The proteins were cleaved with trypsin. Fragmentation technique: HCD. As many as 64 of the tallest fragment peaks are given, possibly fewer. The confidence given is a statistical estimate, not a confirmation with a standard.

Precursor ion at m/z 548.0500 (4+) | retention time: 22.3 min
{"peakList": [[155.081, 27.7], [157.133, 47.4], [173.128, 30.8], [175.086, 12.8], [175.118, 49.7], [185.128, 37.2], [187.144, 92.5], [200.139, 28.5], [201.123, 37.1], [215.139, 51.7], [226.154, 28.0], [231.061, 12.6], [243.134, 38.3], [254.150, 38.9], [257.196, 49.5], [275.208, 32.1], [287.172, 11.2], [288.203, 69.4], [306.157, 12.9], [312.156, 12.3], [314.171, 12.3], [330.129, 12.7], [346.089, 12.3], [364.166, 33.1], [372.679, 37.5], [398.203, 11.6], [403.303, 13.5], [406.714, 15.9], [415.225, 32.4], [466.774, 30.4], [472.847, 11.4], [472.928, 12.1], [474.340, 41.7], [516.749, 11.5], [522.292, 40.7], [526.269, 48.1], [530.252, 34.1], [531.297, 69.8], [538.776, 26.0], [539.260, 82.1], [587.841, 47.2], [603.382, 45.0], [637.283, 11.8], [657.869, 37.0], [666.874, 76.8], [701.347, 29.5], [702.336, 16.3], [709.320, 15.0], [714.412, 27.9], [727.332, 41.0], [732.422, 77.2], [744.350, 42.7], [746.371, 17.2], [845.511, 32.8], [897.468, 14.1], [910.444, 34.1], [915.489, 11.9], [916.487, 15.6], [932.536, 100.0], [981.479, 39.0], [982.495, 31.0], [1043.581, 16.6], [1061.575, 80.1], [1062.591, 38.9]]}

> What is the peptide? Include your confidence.
(+43.01)-KKVDDDLGTIESLEEAKKK (highly likely)

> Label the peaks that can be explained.
932.536 (y8), 187.144 (internal TI-CO), 1061.575 (y9), 732.422 (y6), 666.874 (y12++), 531.297 (y9++), 215.139 (internal TI), 257.196 (y2-H2O), 587.841 (y10++), 603.382 (y5), 744.350 (b6), 474.340 (y4), 727.332 (b6-NH3), 522.292 (y9-H2O++), 243.134 (internal IE), 372.679 (b6++), 201.123 (internal SL), 657.869 (y12-H2O++), 364.166 (b6-NH3++), 845.511 (y7), 275.208 (y2), 173.128 (internal SL-CO), 466.774 (y8++), 200.139 (b3++), 714.412 (y6-H2O), 1043.581 (y9-H2O), 403.303 (y3), 306.157 (b5-H2O++), 330.129 (internal VDD), 231.061 (internal DD), 346.089 (internal DDD)

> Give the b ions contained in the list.
b3 and b6.